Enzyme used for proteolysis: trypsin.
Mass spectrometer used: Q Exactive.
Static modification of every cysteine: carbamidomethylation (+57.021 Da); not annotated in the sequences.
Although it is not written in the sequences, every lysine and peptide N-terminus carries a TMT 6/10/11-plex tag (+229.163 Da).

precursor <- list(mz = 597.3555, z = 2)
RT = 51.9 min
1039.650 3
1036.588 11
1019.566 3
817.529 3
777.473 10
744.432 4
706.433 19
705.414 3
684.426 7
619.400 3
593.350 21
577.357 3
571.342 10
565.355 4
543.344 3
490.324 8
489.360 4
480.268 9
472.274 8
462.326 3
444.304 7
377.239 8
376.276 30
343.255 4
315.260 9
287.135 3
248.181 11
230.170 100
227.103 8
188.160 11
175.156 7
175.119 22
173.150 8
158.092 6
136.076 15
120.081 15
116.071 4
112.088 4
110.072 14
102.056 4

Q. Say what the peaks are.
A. 175.119 is y1, 480.268 is b2, 593.350 is b3, 706.433 is b4, 777.473 is b5, 158.092 is y1-NH3, 287.135 is y2-NH3, 565.355 is a3, 102.056 is Imm-E, 112.088 is Imm-R-NH3, 136.076 is Imm-Y, 230.170 is intact tag

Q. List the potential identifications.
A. SYLLALER (99%)

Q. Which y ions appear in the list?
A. y1.

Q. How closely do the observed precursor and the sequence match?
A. The m/z calculates to 597.3582, so the error is -4.5 ppm.